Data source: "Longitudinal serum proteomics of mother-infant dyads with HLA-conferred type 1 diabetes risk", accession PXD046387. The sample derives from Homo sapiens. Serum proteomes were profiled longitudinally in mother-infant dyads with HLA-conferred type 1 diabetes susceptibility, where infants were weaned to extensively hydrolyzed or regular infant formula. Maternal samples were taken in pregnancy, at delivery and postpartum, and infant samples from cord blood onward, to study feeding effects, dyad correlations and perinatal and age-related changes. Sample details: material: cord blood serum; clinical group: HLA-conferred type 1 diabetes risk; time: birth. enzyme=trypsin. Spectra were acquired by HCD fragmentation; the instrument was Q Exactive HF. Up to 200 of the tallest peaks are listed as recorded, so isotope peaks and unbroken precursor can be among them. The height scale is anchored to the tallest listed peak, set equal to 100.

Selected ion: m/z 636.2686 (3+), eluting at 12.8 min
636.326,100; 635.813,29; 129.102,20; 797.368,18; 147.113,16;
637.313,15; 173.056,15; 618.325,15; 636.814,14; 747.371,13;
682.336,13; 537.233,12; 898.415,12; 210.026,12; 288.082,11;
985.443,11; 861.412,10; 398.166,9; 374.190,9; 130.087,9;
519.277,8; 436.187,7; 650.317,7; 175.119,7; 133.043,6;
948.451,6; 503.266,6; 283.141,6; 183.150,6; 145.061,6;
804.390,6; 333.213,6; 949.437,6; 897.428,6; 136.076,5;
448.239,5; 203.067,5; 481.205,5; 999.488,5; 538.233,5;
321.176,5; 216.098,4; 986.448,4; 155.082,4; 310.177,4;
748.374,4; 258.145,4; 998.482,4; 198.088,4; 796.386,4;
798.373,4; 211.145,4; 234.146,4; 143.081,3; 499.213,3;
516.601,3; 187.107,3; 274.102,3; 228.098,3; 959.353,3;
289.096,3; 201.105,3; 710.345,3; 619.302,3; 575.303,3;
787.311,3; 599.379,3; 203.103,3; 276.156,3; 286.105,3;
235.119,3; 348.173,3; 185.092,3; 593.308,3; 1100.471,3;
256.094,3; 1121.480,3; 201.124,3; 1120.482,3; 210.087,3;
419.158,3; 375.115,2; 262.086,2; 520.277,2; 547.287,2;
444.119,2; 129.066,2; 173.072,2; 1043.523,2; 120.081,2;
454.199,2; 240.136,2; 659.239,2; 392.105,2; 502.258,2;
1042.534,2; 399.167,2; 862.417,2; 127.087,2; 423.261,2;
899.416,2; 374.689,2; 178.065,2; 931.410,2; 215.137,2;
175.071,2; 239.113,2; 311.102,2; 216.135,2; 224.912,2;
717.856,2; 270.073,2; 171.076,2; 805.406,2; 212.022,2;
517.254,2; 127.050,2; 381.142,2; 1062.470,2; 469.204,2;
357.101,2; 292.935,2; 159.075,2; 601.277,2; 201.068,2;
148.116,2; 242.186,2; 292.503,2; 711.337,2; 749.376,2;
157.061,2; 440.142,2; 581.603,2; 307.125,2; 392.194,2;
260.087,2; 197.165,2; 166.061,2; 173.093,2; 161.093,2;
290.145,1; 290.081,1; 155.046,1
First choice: PGQDTC[Carbamidomethyl]QGDSGGPLTC[Carbamidomethyl]EK [near certain, 99%]
PTMs: carbamidomethylation on C6 and carbamidomethylation on C16; Calculated mass: 1905.7833 Da; Precursor error: +0.4 ppm; Explained intensity: 27%; Backbone bonds with an ion: 15 of 17; From protein: Factor VII-activating protease (HABP2, Q14520); Protein positions: 500-517; Species: Homo sapiens; Measured neutral mass: 1905.784 Da
Interpreted peaks:
y1: 147.113
y2: 276.156
y3: 436.187
y4: 537.233
y5: 650.317
y6: 747.371
y6^2+: 374.190
y7: 804.390
y8: 861.412
y9: 948.451
y11: 1120.482
b2: 155.082
b3: 283.141
b4: 398.166
b5: 499.213
b6: 659.239
b7: 787.311
b9: 959.353
y1-18: 129.102
y1-17: 130.087
y2-18: 258.145
y3-17: 419.158
y3-17^2+: 210.087
y9-17: 931.410
b4-17: 381.142
b5-18: 481.205
a2: 127.087
internal GDS: 260.087
immonium C(cam): 133.043
y1 iso1: 148.116
y6^2+ iso1: 374.689
b4 iso1: 399.167
y4 iso1: 538.233
y6 iso1: 748.374
y6 iso2: 749.376
y8 iso1: 862.417
y11 iso1: 1121.480